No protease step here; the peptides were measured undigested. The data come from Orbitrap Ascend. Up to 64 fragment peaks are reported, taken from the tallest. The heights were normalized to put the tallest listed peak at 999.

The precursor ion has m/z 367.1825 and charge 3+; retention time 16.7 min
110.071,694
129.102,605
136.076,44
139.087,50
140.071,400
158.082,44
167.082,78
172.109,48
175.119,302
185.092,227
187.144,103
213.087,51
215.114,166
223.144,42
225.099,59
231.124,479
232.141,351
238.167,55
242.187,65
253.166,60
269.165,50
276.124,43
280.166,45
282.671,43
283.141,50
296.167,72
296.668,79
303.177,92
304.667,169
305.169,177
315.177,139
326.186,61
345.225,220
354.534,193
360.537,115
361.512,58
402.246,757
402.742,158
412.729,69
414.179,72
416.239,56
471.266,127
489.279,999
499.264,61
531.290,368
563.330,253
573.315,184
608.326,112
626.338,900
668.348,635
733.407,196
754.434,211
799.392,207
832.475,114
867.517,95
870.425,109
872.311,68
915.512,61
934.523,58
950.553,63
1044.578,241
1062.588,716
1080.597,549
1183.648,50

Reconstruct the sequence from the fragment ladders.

With a charge of 3+, the precursor at m/z 367.1825 amounts to 1098.526 Da as a neutral molecule.

y-ion series, C-terminus onward, starting at 19.018 (water plus a proton):
y1 175.119: +156.101 = R
y2 303.177: +128.058 = Q
y3 402.246: +99.069 = V
y4 531.290: +129.044 = E
y5 668.348: +137.058 = H
y6 799.392: +131.044 = M
y7 870.425: +71.033 = A
The last y ion falls 229.11 short of MH+, which corresponds to a gap consistent with Q + T

The steps fix <229.11>AMHEVQR, where a mass stands for residues that they leave open.

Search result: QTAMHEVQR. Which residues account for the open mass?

QT weighs 229.106, for the gap of 229.11.
The whole peptide comes to 1098.524 Da, against 1098.526 measured.

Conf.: 0.99
Fragment annotation: 110.07 -> immonium H, 175.12 -> y1, 213.09 -> b2-NH3, 276.12 -> b5-H2O(2+), 283.14 -> b3-H2O, 303.18 -> y2, 402.25 -> y3, 414.18 -> b4-H2O, 531.29 -> y4, 668.35 -> y5, 799.39 -> y6, 870.43 -> y7